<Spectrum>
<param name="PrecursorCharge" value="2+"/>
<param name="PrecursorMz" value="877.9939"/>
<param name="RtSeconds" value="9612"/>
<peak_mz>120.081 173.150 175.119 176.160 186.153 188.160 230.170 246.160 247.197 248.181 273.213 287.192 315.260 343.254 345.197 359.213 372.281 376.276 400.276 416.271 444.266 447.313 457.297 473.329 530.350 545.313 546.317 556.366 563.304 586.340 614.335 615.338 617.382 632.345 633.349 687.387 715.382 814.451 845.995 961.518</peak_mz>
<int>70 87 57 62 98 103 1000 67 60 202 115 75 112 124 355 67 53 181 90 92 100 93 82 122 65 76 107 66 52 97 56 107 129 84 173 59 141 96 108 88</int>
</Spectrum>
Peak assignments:
y1	376.28
y2	447.31
b1	343.25
b2	457.30
b3	586.34
b4	715.38
b5	814.45
b6	961.52
y3-CH4SO	530.35
y4-CH4SO	617.38
a1	315.26
a4	687.39
precursor-CH4SO^2	846.00
imm(F)	120.08
tag ion	230.17
Proposed peptides:
- (tmt)-INEEVFISM(ox)AK(tmt) (99%)
Calculated mass: 1753.9690 Da
Precursor error: +2.4 ppm
Bonds covered: 8 of 10
Residues the ladder does not order: I7-M9

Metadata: The material is from Emiliania huxleyi. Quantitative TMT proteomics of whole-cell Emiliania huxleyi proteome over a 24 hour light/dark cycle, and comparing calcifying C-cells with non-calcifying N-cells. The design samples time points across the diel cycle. The protease used was trypsin. The instrument was Q Exactive HF, and the fragmentation method was HCD.